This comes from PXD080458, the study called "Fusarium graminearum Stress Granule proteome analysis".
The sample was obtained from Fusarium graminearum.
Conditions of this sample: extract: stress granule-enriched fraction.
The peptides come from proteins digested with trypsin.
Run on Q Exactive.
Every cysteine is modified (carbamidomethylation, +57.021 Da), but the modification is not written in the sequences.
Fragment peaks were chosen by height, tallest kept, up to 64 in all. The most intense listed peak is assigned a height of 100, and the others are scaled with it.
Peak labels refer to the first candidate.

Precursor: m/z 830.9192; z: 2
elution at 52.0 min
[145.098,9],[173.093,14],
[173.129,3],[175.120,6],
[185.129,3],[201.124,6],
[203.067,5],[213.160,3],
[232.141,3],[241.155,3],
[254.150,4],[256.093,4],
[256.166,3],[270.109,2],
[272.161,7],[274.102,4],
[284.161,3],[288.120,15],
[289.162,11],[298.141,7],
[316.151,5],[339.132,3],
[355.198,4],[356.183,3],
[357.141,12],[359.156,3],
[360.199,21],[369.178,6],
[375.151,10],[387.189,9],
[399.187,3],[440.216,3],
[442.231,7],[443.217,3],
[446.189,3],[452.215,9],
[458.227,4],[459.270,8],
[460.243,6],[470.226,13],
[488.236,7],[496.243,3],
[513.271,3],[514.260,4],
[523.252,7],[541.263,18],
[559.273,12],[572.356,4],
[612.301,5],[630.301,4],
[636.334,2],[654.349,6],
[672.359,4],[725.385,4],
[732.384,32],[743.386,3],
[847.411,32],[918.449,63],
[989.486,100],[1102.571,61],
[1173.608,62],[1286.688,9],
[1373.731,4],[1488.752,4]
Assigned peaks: {"175.120": "y1", "232.141": "y2", "289.162": "y3", "360.199": "y4", "459.270": "y5", "572.356": "y6", "732.384": "y7", "847.411": "y8", "918.449": "y9", "989.486": "y10", "1102.571": "y11", "1173.608": "y12", "1286.688": "y13", "1373.731": "y14", "1488.752": "y15", "173.093": "b2", "288.120": "b3", "375.151": "b4", "488.236": "b5", "559.273": "b6", "672.359": "b7", "270.109": "b3-H2O", "357.141": "b4-H2O", "470.226": "b5-H2O", "541.263": "b6-H2O", "654.349": "b7-H2O", "725.385": "b8-H2O", "145.098": "a2", "460.243": "a5", "173.129": "int. SL-CO", "185.129": "int. LA", "201.124": "int. SL", "203.067": "int. DS", "213.160": "int. LV", "254.150": "int. SLA-H2O", "256.093": "int. ADS-H2O", "256.166": "int. ALA", "272.161": "int. SLA", "274.102": "int. ADS", "298.141": "int. DSL-H2O", "316.151": "int. DSL", "387.189": "int. ADSL"}
Proposed peptide: TADSLALAADCLVAGGR (confident)
Mods: only the fixed ones | Chemical formula: C68H117N21O25S | Error: -0.7 ppm | Bond coverage: 15 of 16 | Species: Gibberella zeae | Stretches of unproven order: T1-A2